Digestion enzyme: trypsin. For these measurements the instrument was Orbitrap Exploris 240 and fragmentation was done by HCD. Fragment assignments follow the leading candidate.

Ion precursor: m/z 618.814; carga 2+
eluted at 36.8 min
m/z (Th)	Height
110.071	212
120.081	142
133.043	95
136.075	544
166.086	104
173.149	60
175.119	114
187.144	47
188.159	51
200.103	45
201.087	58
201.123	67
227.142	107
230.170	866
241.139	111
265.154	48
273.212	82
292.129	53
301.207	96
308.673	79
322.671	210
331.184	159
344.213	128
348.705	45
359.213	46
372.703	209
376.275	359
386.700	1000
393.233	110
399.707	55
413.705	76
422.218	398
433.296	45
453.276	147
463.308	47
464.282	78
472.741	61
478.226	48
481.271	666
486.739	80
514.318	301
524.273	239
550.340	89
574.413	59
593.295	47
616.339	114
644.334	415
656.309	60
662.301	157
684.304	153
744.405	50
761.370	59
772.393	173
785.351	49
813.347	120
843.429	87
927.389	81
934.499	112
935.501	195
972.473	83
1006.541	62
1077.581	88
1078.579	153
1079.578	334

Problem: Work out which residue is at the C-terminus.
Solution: Phenylalanine, i.e. F.

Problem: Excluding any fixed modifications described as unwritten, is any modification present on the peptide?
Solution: Yes, the peptide has a TMT 6/10/11-plex tag on the N-terminus.

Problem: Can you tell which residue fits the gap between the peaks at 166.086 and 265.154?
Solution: That is a gap of 99.068, so it matches valine (V) (residue mass 99.068).

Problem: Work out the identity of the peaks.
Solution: y1 +F at 166.086; y2 +V at 265.154; y5 +QAE at 593.295; b1 +(+229.16)-N at 344.213; b2 +H at 481.271; b3 +Y at 644.334; b4 +Q at 772.393; b4²⁺ at 386.700; b5 +A at 843.429; b5²⁺ at 422.218; b6 +E at 972.473; b6²⁺ at 486.739; b5-NH3²⁺ at 413.705; b6-NH3²⁺ at 478.226; a2 at 453.276; a3 at 616.339; QA internal at 200.103; AE internal at 201.087; YQ internal at 292.129; Imm-H at 110.071; Imm-F at 120.081; Imm-Y at 136.075; cleaved tag at 230.170

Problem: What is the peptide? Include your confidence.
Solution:
1. (+229.16)-NHYQAEVF (99%)

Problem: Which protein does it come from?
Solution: Alpha-1-antitrypsin 1-1 (Serpina1a, P07758), residues 154 to 161; the same sequence is also encoded elsewhere (other genes: 4).

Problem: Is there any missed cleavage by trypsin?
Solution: None.

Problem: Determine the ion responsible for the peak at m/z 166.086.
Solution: That peak, m/z 166.086, is y1: the last residue (F), charge 1+.